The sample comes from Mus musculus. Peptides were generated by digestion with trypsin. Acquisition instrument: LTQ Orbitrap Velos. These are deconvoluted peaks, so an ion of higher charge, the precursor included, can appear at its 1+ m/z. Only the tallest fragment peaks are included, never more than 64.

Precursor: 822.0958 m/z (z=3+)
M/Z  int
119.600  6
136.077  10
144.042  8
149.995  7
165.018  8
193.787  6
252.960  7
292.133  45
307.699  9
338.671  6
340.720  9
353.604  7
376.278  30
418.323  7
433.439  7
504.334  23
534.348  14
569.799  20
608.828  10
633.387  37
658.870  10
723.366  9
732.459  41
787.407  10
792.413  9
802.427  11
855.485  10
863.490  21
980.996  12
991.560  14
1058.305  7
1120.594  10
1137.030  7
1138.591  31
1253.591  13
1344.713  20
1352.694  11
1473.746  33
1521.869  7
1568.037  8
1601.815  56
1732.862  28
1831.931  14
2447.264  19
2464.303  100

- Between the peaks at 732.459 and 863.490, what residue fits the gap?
  Subtraction gives 131.031, which matches the residue mass of methionine (M) (131.040).

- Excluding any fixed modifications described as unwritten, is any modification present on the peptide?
  Yes, the peptide carries a TMT 6/10/11-plex tag on the N-terminus and a TMT 6/10/11-plex tag on K17.

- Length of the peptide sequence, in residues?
  It has 17 residues.

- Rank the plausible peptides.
  [+229.1629]-RLDGESSELQEQMVEQK[+229.1629] (0.99)

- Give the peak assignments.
    307.699 b3(2+)
  376.278 y1
  504.334 y2
  608.828 b9(2+)
  633.387 y3
  732.459 y4
  792.413 b12-H2O(2+)
  863.490 y5
  980.996 b15(2+)
  991.560 y6
  1120.594 y7
  1344.713 b10
  1473.746 b11
  1601.815 b12
  1732.862 b13
  1831.931 b14
  2464.303 precursor

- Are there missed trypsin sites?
  The number of missed sites is 1: after R1.

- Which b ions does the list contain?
  b3, b9, b10, b11, b12, b13, b14 and b15.